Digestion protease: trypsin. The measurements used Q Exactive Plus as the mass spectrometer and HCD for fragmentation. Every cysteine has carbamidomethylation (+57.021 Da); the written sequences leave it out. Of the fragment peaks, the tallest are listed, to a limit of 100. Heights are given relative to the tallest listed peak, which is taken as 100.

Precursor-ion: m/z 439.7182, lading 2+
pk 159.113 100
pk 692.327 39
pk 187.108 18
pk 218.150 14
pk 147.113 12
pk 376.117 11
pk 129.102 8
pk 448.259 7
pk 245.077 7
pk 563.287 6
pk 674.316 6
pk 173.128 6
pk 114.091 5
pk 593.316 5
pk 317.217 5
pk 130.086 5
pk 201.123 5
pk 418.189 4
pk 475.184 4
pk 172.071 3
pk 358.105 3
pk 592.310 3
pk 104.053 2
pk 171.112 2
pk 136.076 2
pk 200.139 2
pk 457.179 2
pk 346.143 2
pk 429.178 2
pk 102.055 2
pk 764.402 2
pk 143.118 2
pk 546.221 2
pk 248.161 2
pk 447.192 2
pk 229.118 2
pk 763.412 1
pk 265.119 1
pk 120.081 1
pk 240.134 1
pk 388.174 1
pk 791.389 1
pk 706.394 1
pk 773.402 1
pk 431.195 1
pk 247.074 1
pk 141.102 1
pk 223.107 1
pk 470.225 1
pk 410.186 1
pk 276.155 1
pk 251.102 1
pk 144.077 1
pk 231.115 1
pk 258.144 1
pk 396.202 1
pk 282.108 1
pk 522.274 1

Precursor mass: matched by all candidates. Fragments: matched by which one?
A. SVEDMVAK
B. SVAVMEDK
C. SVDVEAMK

The answer is A, SVEDMVAK. Matched fragment ions of the b and y series: 9 for A, 6 for B and 5 for C.

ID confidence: 0.99
Explained peaks: 102.055 = E immonium | 104.053 = M immonium | 129.102 = y1-H2O | 130.086 = y1-NH3 | 143.118 = internal VA-CO | 147.113 = y1 | 159.113 = a2 | 171.112 = internal VA | 187.108 = b2 | 200.139 = y2-H2O | 201.123 = y2-NH3 | 218.150 = y2 | 229.118 = internal VE | 231.115 = internal MV | 245.077 = internal ED | 247.074 = internal DM | 317.217 = y3 | 346.143 = internal DMV | 358.105 = internal EDM-H2O | 376.117 = internal EDM | 396.202 = y7 2+ | 448.259 = y4 | 475.184 = internal VEDM | 563.287 = y5 | 674.316 = y6-H2O | 692.327 = y6 | 791.389 = y7